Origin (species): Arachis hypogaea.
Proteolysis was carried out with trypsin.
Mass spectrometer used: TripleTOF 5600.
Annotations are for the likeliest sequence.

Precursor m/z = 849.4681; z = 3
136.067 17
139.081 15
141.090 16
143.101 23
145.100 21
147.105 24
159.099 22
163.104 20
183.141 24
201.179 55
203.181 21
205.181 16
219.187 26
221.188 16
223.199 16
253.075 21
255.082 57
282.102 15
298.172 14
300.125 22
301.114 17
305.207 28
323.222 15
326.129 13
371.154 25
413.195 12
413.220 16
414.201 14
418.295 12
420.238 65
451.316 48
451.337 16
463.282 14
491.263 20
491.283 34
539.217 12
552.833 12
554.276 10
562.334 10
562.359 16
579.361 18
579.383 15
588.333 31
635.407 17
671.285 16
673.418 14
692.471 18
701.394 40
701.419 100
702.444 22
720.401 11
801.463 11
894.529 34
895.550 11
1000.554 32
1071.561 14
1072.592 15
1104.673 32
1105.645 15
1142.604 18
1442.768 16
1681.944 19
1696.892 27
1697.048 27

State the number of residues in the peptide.
19 residues in total.

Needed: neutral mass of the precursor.
Take the m/z, subtract 1.00728, multiply what remains by 3, and you get 2545.382 Da.

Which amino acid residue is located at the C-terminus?
Lysine, K.

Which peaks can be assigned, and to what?
451.32: y1 +K[+304.2054]
579.38: y2 +Q
692.47: y3 +I
894.53: y5 +SD
1104.67: y7 +PL
552.83: y7++
420.24: b1 +[+304.2054]-D
491.28: b2 +A
588.33: b3 +P
701.42: b4 +L
1071.56: b8
1142.60: b9 +A
562.36: y2-NH3
579.36: y8-H2O++
463.28: a2
301.11: internal AND

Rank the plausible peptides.
[+304.2054]-DAPLPSDAANDAPLSDIQK[+304.2054]
P(correct): 99%

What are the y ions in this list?
y1, y2, y3, y5 and y7.

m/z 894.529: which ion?
The peak at m/z 894.529 is y5: the last 5 residues (SDIQK), charge 1+.

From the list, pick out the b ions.
b1, b2, b3, b4, b8 and b9.

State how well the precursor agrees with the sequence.
Using the theoretical m/z of 849.4568, one obtains an error of +13.3 ppm.